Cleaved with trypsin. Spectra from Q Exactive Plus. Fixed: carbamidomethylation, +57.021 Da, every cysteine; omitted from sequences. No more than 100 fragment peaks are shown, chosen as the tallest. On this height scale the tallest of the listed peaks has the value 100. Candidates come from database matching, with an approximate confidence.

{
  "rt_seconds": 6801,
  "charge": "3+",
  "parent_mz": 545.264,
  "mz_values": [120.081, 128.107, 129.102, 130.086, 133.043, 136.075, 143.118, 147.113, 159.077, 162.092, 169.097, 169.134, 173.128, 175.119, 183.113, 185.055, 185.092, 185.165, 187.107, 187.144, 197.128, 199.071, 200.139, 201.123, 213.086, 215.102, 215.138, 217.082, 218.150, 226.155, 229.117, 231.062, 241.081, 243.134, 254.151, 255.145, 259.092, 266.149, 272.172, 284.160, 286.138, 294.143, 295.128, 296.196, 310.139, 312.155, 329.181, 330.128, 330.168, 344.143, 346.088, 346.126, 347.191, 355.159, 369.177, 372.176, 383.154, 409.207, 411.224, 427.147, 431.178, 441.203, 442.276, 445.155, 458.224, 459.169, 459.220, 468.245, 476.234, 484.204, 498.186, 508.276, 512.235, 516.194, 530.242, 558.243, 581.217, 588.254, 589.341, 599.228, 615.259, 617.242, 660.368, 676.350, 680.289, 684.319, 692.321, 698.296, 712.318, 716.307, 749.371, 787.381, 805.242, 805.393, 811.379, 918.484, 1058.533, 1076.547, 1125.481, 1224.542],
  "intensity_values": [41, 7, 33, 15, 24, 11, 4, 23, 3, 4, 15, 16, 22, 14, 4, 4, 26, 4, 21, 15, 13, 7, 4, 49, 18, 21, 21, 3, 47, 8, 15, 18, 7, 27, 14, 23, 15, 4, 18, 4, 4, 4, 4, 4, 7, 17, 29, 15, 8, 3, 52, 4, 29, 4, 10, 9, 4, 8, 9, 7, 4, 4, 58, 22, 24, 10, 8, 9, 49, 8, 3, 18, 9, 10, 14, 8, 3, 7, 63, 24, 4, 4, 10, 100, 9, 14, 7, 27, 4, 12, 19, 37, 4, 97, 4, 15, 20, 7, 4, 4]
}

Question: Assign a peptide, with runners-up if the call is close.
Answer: VDDDLGTIESLEEAK
Match confidence: confident
Alternatives: none

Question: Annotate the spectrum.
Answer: 147.113 y1 | 218.150 y2 | 347.191 y3 | 476.234 y4 | 676.350 y6 | 805.393 y7 | 918.484 y8 | 1076.547 y10 | 215.102 b2 | 330.128 b3 | 445.155 b4 | 558.243 b5 | 615.259 b6 | 716.307 b7 | 129.102 y1-18 | 130.086 y1-17 | 200.139 y2-18 | 201.123 y2-17 | 329.181 y3-18 | 330.168 y3-17 | 458.224 y4-18 | 787.381 y7-18 | 1058.533 y10-18 | 427.147 b4-18 | 698.296 b7-18 | 811.379 b8-18 | 187.107 a2 | 530.242 a5 | 159.077 internal GT | 187.144 internal TI-28 | 197.128 internal TI-18 | 199.071 internal ES-18 | 215.138 internal TI | 217.082 internal ES | 229.117 internal DL | 231.062 internal DD | 241.081 internal EE-18 | 243.134 internal IE | 259.092 internal EE | 286.138 internal DLG | 344.143 internal DDL | 346.088 internal DDD | 372.176 internal LEE | 459.169 internal DDDL